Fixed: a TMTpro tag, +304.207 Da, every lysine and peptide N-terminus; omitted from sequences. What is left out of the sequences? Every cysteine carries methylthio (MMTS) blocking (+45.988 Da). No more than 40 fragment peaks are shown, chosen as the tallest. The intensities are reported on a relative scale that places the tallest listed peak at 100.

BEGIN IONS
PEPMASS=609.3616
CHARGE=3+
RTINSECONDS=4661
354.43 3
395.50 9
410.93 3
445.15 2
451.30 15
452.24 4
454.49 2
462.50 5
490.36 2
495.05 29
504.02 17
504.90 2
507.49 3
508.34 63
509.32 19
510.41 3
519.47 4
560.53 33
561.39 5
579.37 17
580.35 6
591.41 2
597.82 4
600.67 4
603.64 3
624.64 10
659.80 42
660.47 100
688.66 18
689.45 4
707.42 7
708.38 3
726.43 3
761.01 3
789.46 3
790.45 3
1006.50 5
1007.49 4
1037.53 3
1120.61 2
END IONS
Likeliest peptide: EQLMTVLQAGK
Est. probability: 99%
Modifications: only the fixed ones
Elemental formula: C68[13C]14H142N16[15N]4O23S
Error: +0.1 ppm
Matched intensity: 63%
Cleavages seen: 5 of 10
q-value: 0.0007
Protein match: Myb-binding protein 1A (MYBBP1A, Q9BQG0)
Residues whose order the peaks leave open: E1-V6
Annotation:
410.93  y5++
451.30  y1
452.24  y1 iso1
490.36  y2-H2O
495.05  b6-H2O++
504.02  b6++
508.34  y2
509.32  y2 iso1
560.53  b7++
579.37  y3
580.35  y3 iso1
624.64  b8++
659.80  b9++
688.66  b10++
707.42  y4
708.38  y4 iso1
789.46  b4-NH3
1006.50  b6

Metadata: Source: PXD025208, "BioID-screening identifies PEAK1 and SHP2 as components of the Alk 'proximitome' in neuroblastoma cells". The analysed material came from Homo sapiens. Sample conditions: strain: neuroblastoma cell line expressing inducible ALK-BirA*; material: cells; extract: streptavidin pull-down of biotinylated proteins. The digesting enzyme was trypsin. For these measurements the instrument was Orbitrap Fusion Lumos and fragmentation was done by CID. Fragment masses are of low resolution, good to about 0.5 m/z.